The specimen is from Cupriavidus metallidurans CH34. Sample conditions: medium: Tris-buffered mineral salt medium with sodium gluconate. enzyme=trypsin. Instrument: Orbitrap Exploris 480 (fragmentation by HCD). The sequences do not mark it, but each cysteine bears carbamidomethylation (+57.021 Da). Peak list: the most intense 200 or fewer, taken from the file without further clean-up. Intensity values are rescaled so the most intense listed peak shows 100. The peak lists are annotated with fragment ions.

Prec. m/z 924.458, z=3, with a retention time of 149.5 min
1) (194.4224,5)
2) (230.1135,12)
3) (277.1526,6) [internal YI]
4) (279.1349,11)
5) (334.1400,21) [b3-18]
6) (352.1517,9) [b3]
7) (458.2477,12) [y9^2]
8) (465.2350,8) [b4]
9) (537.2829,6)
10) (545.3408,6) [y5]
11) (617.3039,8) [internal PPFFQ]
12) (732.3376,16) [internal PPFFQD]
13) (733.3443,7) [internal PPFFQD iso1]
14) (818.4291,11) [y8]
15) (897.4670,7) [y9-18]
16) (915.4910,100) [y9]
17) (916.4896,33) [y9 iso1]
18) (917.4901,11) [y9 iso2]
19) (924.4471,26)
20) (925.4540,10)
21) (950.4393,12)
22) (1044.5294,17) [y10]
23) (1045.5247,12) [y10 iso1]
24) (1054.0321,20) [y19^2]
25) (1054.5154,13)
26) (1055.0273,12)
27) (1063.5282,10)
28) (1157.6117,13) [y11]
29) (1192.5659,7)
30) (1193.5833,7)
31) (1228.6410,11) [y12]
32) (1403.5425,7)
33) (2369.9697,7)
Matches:
1) STYIAEPPFFQDFALEPSGEAVTVR (fairly high, 90%)
Mods: none; Cleavages seen: 9 of 24; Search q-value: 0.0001; From protein: Aconitate hydratase (acnA2, Q1LKF7); Residues: 638-662; Taxon: Cupriavidus metallidurans; Order not shown by the fragments: S1-Y3, A5-E6, P7-F13, S18-E20, A21-R25